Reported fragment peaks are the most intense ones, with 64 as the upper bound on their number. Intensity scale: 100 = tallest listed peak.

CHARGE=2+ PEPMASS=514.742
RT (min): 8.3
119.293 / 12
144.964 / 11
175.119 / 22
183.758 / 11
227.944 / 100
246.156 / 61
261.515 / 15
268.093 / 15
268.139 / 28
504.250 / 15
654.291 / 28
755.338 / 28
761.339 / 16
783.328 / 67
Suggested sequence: [Gln->pyro-Glu]-QRQEEEAR
Estimated confidence: very high, 99%
Runners-up: none found
PTMs: cyclisation to pyroglutamate on the N-terminus | Elemental formula: C40H65N15O17 | Bonds covered: 5 of 7 | Precursor neutral mass: 1027.469 Da | Order not shown by the fragments: Q1-R2, Q3-E4
Peak annotations:
y1	175.119
y2	246.156
b2	268.139
y4	504.250
b5	654.291
a6	755.338
y6	761.339
b6	783.328

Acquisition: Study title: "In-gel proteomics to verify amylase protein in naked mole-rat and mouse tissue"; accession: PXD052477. Species in the dataset: Mus musculus and Heterocephalus glaber. Recorded for this sample: extract: in-gel tryptic digest. For digestion, trypsin was used. The instrument in this experiment was Orbitrap Exploris 480; ions were fragmented by HCD.